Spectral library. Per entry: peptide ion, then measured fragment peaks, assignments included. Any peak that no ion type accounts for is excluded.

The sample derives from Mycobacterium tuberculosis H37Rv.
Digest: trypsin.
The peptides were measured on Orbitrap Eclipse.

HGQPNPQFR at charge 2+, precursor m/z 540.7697
110.071|540 <H immonium>
158.093|94 <y1-NH3>
175.119|420 <y1>
195.088|263 <b2>
305.136|295 <b3-H2O>
306.118|111 <b3-NH3>
322.188|171 <y2>
323.142|249 <b3>
340.163|106 <QPN internal>
530.276|122 <y4-NH3>
532.259|167 <parent-NH3++>
534.243|94 <b5>
547.295|168 <y4>
758.398|999 <y6>
869.432|107 <y7-NH3>
886.460|156 <y7>
943.473|551 <y8>
Confidence: 0.99